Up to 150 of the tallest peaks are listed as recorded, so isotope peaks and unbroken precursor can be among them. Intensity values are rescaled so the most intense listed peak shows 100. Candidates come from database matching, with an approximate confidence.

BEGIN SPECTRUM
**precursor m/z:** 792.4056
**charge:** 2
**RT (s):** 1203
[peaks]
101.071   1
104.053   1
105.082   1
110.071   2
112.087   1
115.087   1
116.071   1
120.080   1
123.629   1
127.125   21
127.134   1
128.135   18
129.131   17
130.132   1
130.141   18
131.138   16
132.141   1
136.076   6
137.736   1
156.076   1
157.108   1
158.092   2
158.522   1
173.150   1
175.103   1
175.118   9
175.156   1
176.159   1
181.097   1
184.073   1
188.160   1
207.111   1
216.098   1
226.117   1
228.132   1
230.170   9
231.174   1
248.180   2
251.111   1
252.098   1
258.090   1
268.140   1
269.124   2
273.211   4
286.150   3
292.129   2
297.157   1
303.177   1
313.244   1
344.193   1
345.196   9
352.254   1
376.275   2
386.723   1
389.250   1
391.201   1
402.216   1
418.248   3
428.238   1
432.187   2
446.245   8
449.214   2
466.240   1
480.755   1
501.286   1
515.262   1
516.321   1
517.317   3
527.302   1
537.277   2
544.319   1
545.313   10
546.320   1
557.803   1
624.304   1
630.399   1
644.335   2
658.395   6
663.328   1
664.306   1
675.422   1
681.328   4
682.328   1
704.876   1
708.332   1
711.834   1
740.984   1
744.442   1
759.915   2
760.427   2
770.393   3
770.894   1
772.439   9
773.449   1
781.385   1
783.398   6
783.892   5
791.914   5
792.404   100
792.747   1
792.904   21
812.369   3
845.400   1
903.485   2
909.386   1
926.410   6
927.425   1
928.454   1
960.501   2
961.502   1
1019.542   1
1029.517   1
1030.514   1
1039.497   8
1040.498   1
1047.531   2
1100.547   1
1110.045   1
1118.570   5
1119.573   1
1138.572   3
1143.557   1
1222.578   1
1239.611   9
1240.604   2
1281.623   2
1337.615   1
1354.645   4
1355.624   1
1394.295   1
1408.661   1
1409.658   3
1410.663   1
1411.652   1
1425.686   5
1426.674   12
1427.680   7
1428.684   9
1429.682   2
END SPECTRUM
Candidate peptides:
1. (tmt)-DTVLNMGSAYQR, probability 99%
Formula: C64[13C]4H111N18[15N]O22S | Calculated monoisotopic mass: 1582.7976 Da | Mass error: -0.6 ppm | Explained intensity: 76% | Backbone bonds with an ion: 11 of 11 | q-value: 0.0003 | Protein match: Ubiquinone biosynthesis O-methyltransferase, mitochondrial (COQ3, A0A8V0XNX8) | Location: 116-127 | Protein's organism: Gallus gallus | Measured neutral mass: 1582.797 Da
Ions assigned:
101.071	immonium Q
104.053	immonium M
112.087	immonium R-NH3
127.125	reporter ion
127.134	reporter ion
128.135	reporter ion
129.131	reporter ion
130.132	reporter ion
130.141	reporter ion
131.138	reporter ion
132.141	reporter ion+i
136.076	immonium Y
157.108	y1-H2O
158.092	y1-NH3
175.118	y1
216.098	GSA internal
228.132	LN internal
230.170	cleaved tag
231.174	cleaved tag+i
286.150	y2-NH3
292.129	YQ internal
303.177	y2
345.196	b1
418.248	a2
446.245	b2
449.214	y3-NH3
466.240	y3
517.317	a3
527.302	b3-H2O
537.277	y4
545.313	b3
546.320	b3+i
624.304	y5
630.399	a4
658.395	b4
664.306	y6-NH3
681.328	y6
682.328	y6+i
744.442	a5
772.439	b5
773.449	b5+i
783.398	precursor-H2O²⁺
792.404	precursor²⁺
792.904	precursor²⁺+i
812.369	y7
903.485	b6
909.386	y8-NH3
926.410	y8
960.501	b7
961.502	b7+i
1019.542	a8
1029.517	b8-H2O
1030.514	b8-H2O+i
1039.497	y9
1040.498	y9+i
1047.531	b8
1118.570	b9
1119.573	b9+i
1138.572	y10
1222.578	y11-NH3
1239.611	y11
1240.604	y11+i
1281.623	b10

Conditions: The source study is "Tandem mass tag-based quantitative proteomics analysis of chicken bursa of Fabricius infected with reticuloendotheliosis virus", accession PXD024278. This one is from Gallus gallus. Recorded for this sample: strain: specific-pathogen-free chicken; material: bursa of Fabricius; fraction: 5. Peptides were generated by digestion with trypsin. Fragmentation was carried out by HCD, with Q Exactive Plus as the instrument.